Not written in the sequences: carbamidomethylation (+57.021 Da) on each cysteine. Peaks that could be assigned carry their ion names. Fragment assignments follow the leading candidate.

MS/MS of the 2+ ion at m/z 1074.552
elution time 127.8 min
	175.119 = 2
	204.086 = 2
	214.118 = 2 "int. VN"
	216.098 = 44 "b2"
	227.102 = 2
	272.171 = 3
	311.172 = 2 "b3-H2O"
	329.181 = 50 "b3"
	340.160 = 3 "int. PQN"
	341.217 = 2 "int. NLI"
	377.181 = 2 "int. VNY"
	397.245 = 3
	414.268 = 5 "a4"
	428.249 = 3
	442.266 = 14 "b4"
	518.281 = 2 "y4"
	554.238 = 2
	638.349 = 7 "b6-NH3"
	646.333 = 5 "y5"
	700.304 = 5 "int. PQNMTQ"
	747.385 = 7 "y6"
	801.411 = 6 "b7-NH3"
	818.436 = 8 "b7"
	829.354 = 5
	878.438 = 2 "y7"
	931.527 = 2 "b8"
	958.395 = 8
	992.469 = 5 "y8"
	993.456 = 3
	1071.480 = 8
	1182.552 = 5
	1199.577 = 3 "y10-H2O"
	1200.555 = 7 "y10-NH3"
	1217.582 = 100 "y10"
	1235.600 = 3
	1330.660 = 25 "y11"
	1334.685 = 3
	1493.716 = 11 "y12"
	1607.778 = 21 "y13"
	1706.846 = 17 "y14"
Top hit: TNLIVNYLPQNMTQEELK - secure
Modified residues: none
Monoisotopic mass: 2147.0933 Da
Explained intensity: 87%
Cleavages seen: 12 of 17
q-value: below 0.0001
Protein match: ELAV-like protein 2 (Elavl2, Q60899)
Measured neutral mass: 2147.089 Da
Residues whose order the peaks leave open: T1-N2, P9-Q10, E15-K18

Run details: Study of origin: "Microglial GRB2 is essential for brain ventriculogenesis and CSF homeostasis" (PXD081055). The sample material stems from Mus musculus. Whole brain lysed in RIPA, reduced, alkylated, chloroform/methanol precipitated, LysC/trypsin digested, C18 desalted; nanoLC (nanoACQUITY C18, 180 min gradient) on Q Exactive Plus, data-dependent top-20 HCD, label-free quantification. The sample: material: whole brain; genotype: wild type (Grb2 fl/fl control). Protease used: trypsin. How were the spectra acquired? On Q Exactive Plus, using HCD.